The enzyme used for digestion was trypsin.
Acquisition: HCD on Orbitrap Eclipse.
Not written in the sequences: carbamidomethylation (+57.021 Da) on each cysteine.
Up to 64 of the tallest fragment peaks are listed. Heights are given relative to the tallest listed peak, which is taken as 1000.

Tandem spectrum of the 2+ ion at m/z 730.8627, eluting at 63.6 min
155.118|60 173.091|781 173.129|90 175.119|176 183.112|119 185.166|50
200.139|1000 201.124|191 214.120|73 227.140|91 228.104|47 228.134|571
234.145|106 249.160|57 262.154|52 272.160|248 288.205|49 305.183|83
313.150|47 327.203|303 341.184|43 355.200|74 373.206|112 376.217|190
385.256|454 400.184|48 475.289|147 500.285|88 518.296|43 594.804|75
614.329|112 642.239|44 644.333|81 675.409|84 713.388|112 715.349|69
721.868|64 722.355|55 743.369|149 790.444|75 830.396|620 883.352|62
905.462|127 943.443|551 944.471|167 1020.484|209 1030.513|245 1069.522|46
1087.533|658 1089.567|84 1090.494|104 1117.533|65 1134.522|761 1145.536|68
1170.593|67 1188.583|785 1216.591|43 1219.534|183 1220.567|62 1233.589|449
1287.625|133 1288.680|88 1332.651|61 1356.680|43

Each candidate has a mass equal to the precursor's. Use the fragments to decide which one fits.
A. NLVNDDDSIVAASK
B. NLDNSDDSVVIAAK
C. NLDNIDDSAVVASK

A

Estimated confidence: secure
Assignments: a2 (200.14), y11 (1134.52), b2 (228.13), y12 (1233.59), b3 (327.20), y10 (1020.48), y4 (376.22), y5 (475.29), y9 (905.46), y2 (234.15), y7 (675.41), y3 (305.18), y8 (790.44), parent-H2O(2+) (721.87), parent-NH3(2+) (722.36), y12-NH3 (1216.59)
Probable co-eluting peptide: TAVTGSLSENDPLR, charge 2, m/z 730.37; its peaks: b2 (173.09), y1 (175.12), b3 (272.16), y2 (288.21), b4 (373.21), y3 (385.26), y4 (500.29), y5 (614.33), y6 (743.37), y7 (830.40), y9 (1030.51), y10 (1087.53), y11 (1188.58)